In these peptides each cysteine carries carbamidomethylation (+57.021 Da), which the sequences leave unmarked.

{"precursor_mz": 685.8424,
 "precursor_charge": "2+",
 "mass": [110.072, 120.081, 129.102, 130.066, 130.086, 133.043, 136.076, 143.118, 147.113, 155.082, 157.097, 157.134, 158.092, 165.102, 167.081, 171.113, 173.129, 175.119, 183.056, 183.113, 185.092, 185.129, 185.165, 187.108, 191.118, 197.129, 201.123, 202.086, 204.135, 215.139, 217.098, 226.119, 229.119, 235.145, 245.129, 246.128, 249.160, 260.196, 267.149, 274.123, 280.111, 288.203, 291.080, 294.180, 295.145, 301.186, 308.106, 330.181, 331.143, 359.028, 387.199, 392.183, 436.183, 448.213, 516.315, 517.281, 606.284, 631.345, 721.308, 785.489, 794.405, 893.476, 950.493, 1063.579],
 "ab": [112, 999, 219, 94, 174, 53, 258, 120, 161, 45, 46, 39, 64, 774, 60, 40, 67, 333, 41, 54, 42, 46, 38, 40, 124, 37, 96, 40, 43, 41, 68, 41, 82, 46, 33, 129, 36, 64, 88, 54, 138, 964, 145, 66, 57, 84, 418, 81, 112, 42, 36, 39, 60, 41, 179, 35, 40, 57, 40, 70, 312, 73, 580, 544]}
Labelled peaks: 175.119: y1 +R; 288.203: y2 +L; 516.315: y4 +LD; 631.345: y5 +D; 794.405: y6 +Y; 893.476: y7 +V; 950.493: y8 +G; 1063.579: y9 +L; 308.106: b2 +FC; 158.092: y1-17; 280.111: a2; 129.102: internal GV-28; 143.118: internal LG-28; 157.097: internal GV; 171.113: internal LG; 201.123: internal DL-28; 229.119: internal DL; 246.128: internal CL-28; 274.123: internal CL; 331.143: internal CLG; 392.183: internal YDL; 120.081: imm F; 133.043: imm C(cam); 136.076: imm Y
ID: FCLGVYDLDLR
Confidence in the match: 99%
Close rivals: nothing close
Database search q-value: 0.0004; Measured neutral mass: 1369.670 Da; Stretches of unproven order: F1-C2, L8-D9

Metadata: The study covers Spodoptera frugiperda and Trichoplusia ni. Recorded for this sample: strain: Sf21; material: cells; extract: tryptic peptides, high pH reversed-phase prefractionated; method: MaxQuant Andromeda peak list, HCD FTMS. The proteins had been digested by trypsin. Fragment peaks have been charge-reduced to 1+ wherever their charge could be determined.